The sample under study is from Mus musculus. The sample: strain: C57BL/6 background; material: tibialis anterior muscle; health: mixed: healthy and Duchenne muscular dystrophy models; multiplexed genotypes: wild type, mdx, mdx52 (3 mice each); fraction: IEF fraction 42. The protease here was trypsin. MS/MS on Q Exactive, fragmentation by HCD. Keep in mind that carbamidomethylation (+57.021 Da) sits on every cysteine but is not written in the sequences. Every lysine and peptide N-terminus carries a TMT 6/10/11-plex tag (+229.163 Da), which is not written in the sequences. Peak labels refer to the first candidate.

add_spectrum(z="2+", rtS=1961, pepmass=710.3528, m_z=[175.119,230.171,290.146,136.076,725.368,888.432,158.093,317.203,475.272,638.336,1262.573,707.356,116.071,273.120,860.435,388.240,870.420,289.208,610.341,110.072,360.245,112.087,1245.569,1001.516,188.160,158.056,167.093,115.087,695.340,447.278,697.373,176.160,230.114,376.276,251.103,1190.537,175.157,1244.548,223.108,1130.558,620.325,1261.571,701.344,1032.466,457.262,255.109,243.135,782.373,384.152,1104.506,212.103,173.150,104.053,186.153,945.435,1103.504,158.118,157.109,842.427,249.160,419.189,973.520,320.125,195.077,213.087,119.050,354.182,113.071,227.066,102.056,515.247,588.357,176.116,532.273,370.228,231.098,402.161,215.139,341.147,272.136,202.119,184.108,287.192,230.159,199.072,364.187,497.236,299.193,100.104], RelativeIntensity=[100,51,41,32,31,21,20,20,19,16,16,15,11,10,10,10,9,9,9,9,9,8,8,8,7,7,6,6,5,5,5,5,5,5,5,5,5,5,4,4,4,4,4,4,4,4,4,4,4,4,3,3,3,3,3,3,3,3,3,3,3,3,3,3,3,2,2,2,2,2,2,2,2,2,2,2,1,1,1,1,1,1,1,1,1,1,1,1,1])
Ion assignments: {"y1+": 175.119, "y2+": 290.146, "y3+": 419.189, "y4+": 532.273, "y5+": 695.340, "y6+": 782.373, "y7+": 945.435, "y8+": 1032.466, "y9+": 1103.504, "b1+": 317.203, "b2+": 388.240, "b3+": 475.272, "b4+": 638.336, "b5+": 725.368, "b6+": 888.432, "b7+": 1001.516, "b8+": 1130.558, "y1-H2O+": 157.109, "y1-NH3+": 158.093, "y2-H2O+": 272.136, "y2-NH3+": 273.120, "y3-NH3+": 402.161, "y4-NH3+": 515.247, "b2-H2O+": 370.228, "b3-H2O+": 457.262, "b4-H2O+": 620.325, "b5-H2O+": 707.356, "b6-H2O+": 870.420, "a1+": 289.208, "a2+": 360.245, "a3+": 447.278, "a4+": 610.341, "a5+": 697.373, "a6+": 860.435, "a7+": 973.520, "precursor-H2O++": 701.344, "internal-LE-CO": 215.139, "internal-SY-CO": 223.108, "internal-LE": 243.135, "internal-SY": 251.103, "internal-SYL": 364.187, "imm. E": 102.056, "imm. R-NH3": 112.087, "imm. Y": 136.076, "tag ion": 230.171, "y9+ M+1": 1104.506}
Top hit: SASYSYLEDR
Match probability: 0.99
Alternative assignments: -
Theoretical neutral mass: 1418.6881 Da
Precursor error: +2.1 ppm
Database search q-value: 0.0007
Taxon: Mus musculus